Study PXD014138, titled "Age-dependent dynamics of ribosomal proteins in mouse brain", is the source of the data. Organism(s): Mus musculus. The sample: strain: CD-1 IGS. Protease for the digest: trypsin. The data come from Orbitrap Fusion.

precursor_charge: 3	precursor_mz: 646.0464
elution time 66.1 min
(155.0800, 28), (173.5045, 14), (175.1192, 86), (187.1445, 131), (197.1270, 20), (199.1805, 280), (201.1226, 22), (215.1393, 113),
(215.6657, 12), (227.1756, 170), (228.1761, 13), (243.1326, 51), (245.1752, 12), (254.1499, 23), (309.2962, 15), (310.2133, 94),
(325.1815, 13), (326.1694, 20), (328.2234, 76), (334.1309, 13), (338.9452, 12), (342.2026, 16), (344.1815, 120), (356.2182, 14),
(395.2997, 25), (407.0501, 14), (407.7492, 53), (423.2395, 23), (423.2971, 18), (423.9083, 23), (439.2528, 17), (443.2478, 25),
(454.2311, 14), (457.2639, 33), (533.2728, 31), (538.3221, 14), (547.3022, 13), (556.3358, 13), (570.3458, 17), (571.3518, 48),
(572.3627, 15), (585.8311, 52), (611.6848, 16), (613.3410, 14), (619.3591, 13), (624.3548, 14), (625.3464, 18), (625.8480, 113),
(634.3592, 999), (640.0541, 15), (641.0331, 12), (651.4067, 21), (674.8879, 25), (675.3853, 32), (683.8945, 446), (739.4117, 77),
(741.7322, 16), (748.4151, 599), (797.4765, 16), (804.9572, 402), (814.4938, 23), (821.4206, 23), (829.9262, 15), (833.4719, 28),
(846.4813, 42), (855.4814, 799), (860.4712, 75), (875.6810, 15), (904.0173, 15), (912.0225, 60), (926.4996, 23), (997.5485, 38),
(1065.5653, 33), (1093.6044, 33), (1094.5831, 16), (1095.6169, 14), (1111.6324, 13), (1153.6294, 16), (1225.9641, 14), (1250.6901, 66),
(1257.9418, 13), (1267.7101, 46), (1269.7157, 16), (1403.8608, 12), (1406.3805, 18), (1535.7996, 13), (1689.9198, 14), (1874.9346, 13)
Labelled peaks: 175.1192 = y1 | 571.3518 = y5 | 814.4938 = y7 | 407.7492 = y7(2+) | 585.8311 = y11(2+) | 1267.7101 = y12 | 634.3592 = y12(2+) | 683.8945 = y13(2+) | 748.4151 = y14(2+) | 804.9572 = y15(2+) | 855.4814 = y16(2+) | 912.0225 = y17(2+) | 227.1756 = b2 | 328.2234 = b3 | 570.3458 = b5 | 926.4996 = y8-NH3 | 997.5485 = y9-NH3 | 1095.6169 = y10-H2O | 1153.6294 = y11-NH3 | 1250.6901 = y12-NH3 | 625.8480 = y12-NH3(2+) | 675.3853 = y13-NH3(2+) | 739.4117 = y14-H2O(2+) | 846.4813 = y16-H2O(2+) | 310.2133 = b3-H2O | 423.2971 = b4-H2O | 651.4067 = b6-H2O | 199.1805 = a2 | 155.0800 = internal PG | 187.1445 = internal LT-CO | 197.1270 = internal VP | 215.1393 = internal LT | 243.1326 = internal LE | 254.1499 = internal VPG | 326.1694 = internal EVP | 342.2026 = internal LEV | 344.1815 = internal TLE | 439.2528 = internal LEVP | 443.2478 = internal TLEV | 454.2311 = internal PGVAE | 457.2639 = internal LTLE
Peptide call: LLTLEVPGVAESRPSVLR
Posterior probability: 99%
Mods: none; Elemental formula: C86H150N24O26; Theoretical neutral mass: 1935.1153 Da; Intensity explained: 86%; Cleavages seen: 10 of 17; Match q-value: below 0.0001; Organism: Mus musculus; Residues the ladder does not order: G8-E11, S12-R13, P14-L17